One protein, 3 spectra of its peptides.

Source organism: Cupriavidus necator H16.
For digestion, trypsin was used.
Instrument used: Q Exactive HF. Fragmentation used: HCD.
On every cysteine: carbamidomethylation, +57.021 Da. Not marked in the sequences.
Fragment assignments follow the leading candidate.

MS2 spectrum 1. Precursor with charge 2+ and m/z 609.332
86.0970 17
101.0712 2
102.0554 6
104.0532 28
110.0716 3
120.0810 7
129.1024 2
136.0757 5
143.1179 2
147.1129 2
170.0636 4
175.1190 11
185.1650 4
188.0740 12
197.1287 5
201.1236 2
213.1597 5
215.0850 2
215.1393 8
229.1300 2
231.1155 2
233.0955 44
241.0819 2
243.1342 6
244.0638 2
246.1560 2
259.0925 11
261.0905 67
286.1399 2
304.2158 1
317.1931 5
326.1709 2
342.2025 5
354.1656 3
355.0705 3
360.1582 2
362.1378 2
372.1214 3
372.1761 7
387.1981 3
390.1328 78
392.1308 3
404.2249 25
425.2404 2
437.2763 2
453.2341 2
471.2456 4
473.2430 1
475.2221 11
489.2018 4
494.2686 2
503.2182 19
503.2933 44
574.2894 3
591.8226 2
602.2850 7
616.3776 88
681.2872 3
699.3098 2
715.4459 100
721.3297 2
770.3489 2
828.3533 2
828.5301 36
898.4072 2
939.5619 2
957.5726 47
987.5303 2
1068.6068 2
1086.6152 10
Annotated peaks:
- y7, 715.45
- y6, 616.38
- b3, 390.13
- b2, 261.09
- y9, 957.57
- y5, 503.29
- a2, 233.10
- y8, 828.53
- immonium M, 104.05
- y4, 404.22
- b4, 503.22
- immonium L/I, 86.10
- a4, 475.22
- int EE, 259.09
- y1, 175.12
- y10, 1086.62
- int EI-28, 215.14
- int EEI, 372.18
- b5, 602.29
- int EI, 243.13
- immonium E, 102.06
- int IV, 213.16
- int EIV, 342.20
- y3, 317.19
- int EEIV, 471.25
- int IV-28, 185.17
- a5, 574.29
- int EEI-18, 354.17
- b3-18, 372.12
- y4-17, 387.20
- y2, 246.16
- y10-18, 1068.61
- y9-18, 939.56
- a3, 362.14
- y2-17, 229.13
- int EE-18, 241.08
Sequences that fit: {"MEEIVIVSAAR": "confident, 99%"}

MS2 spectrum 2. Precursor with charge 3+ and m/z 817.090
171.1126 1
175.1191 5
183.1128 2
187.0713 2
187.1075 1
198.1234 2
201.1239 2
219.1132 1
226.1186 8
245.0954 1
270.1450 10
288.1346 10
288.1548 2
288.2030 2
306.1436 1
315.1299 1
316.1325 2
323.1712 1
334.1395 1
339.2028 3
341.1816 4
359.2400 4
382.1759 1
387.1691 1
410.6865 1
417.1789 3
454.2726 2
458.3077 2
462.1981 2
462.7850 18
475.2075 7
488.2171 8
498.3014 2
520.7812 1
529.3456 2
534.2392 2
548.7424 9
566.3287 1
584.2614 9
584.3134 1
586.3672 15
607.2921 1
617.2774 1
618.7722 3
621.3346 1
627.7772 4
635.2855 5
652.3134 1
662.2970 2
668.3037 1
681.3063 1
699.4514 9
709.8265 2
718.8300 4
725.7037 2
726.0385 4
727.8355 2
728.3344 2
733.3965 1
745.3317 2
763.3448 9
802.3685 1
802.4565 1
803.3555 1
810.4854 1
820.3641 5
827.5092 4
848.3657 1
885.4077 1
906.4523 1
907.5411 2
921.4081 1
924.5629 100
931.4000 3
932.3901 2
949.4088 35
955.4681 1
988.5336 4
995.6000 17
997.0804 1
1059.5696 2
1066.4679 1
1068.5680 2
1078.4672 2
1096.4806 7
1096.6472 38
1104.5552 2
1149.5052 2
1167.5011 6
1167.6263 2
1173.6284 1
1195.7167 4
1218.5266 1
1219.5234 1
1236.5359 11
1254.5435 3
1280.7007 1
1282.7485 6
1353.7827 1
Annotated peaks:
- y9, 924.56
- y11, 1096.65
- b9, 949.41
- y9(2+), 462.79
- y10, 995.60
- y6, 586.37
- b12-18, 1236.54
- int TAP, 270.15
- int FAS-18, 288.13
- y7, 699.45
- b7, 763.34
- b5, 488.22
- int PQ, 226.12
- b10, 1096.48
- y13, 1282.75
- b6, 635.29
- y1, 175.12
- b8, 820.36
- y8, 827.51
- y12, 1195.72
- y3, 359.24
- b9-18, 931.40
- b12, 1254.54
- b4, 417.18
- int PQL, 339.20
- int VT-18, 183.11
- b9-17, 932.39
- int GE, 187.07
- y2, 288.20
- b11-18, 1149.51
- y9-17(2+), 454.27
- y4, 458.31
- b7-18, 745.33
- y9-17, 907.54
- int PM[+15.9949]AAF, 534.24
- int VT, 201.12
- int PM[+15.9949]A, 316.13
- int PM[+15.9949]AAFQ, 662.30
- y5, 529.35
- int SVT, 288.15
- y10(2+), 498.30
- int FQGE, 462.20
- b10-18, 1078.47
- int PQ-28, 198.12
- int PM[+15.9949]AA, 387.17
- a9, 921.41
- b9-64, 885.41
- int FAS, 306.14
- int SV, 187.11
- int PQLGAV, 566.33
- b6-18, 617.28
- int GEF, 334.14
- a2, 171.11
- y8-17, 810.49
- int PM[+15.9949], 245.10
- y14, 1353.78
- int AF, 219.11
- a6, 607.29
- int QGE, 315.13
Sequences that fit: {"TPM[+15.9949]AAFQGEFASVTAPQLGAVAIR": "fairly confident, 90%", "PTM[+15.9949]AAFQGEFASVTAPQLGAVAIR": "doubtful, 5%"}

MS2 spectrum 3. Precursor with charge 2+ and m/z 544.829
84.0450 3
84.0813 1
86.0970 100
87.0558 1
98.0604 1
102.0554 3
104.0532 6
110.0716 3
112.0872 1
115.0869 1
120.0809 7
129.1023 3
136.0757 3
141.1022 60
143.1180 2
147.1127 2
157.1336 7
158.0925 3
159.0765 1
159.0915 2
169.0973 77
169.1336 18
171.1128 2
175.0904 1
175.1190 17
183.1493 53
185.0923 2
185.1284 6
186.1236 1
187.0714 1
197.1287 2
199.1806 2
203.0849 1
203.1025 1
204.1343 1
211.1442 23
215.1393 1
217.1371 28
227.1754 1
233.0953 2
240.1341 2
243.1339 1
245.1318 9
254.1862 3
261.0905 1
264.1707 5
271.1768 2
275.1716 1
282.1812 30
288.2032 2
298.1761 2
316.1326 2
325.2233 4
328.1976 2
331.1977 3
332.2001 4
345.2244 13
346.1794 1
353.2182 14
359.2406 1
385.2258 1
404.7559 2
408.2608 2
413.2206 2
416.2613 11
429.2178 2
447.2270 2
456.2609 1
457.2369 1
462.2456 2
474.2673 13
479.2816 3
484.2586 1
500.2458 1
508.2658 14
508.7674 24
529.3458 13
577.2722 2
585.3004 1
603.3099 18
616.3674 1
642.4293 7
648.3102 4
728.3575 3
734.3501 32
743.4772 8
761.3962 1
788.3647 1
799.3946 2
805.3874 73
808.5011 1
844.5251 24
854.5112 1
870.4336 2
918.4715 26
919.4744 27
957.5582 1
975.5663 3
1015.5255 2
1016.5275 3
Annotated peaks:
- immonium L/I, 86.10
- a2, 217.14
- y8, 844.53
- y1, 175.12
- y5, 529.35
- y4, 416.26
- b2, 245.13
- y7, 743.48
- y6, 642.43
- immonium M, 104.05
- y9, 975.57
- y1-17, 158.09
- y9-18(2+), 479.28
- b4-18, 429.22
- y2, 288.20
- y2-17, 271.18
- b4, 447.23
- b3, 346.18
- y3, 359.24
- immonium R-17, 112.09
- y9-18, 957.56
Sequences that fit: {"IMTTLIGALR": "confident, 99%"}

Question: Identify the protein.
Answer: Acetyl-CoA C-acyltransferase (H16_A0170, Q0KF99).

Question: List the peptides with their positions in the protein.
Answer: MEEIVIVSAAR (1-11), TPMAAFQGEFASVTAPQLGAVAIR (12-35), IMTTLIGALR (357-366).

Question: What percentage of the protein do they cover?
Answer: The protein has 392 residues and they cover 45 of them (11%).